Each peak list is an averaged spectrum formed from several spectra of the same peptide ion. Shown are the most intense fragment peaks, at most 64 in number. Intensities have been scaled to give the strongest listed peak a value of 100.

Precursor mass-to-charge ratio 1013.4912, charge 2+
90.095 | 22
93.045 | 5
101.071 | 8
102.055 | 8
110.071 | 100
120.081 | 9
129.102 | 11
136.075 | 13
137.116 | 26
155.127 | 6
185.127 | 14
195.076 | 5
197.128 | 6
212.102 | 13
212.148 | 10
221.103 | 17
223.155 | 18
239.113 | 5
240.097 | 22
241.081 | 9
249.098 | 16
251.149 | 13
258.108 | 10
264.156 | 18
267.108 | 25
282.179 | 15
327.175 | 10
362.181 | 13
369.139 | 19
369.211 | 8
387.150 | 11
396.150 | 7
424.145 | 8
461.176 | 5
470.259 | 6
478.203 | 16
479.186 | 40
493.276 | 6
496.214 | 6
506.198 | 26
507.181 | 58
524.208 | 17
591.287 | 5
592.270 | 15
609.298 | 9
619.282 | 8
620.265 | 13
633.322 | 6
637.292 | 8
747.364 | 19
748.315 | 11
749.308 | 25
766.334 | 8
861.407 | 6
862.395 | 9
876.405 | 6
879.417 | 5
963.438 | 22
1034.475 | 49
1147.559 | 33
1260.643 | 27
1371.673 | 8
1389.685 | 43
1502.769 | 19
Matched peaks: 185.127 [y1]; 282.179 [y2]; 369.211 [y3]; 470.259 [y4]; 633.322 [y5]; 747.364 [y6]; 876.405 [y7]; 963.438 [y8]; 1034.475 [y9]; 1147.559 [y10]; 1260.643 [y11]; 1389.685 [y12]; 1502.769 [y13]; 258.108 [b2]; 387.150 [b3]; 524.208 [b4]; 637.292 [b5]; 766.334 [b6]; 879.417 [b7]; 1371.673 [y12-H2O]; 240.097 [b2-H2O]; 241.081 [b2-NH3]; 369.139 [b3-H2O]; 506.198 [b4-H2O]; 507.181 [b4-NH3]; 619.282 [b5-H2O]; 620.265 [b5-NH3]; 749.308 [b6-NH3]; 861.407 [b7-H2O]; 862.395 [b7-NH3]; 101.071 [a1]; 496.214 [a4]; 609.298 [a5]; 223.155 [internal-HI-CO]; 239.113 [internal-EH-CO]; 249.098 [internal-EH-H2O]; 251.149 [internal-HI]; 267.108 [internal-EH]; 396.150 [internal-EEH]; 493.276 [internal-HIEL]; 102.055 [imm(E)]; 110.071 [imm(H)]; 136.075 [imm(Y)]
Leading candidate: QEEHIELIASENYTSPR[+10.0083] (very strong)
Elemental formula: C80[13C]6H134N20[15N]4O32; Monoisotopic mass: 2024.9679 Da; Intensity explained: 74%; Species: Escherichia coli

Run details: Sample from Escherichia coli. MS2 fragmentation method: HCD.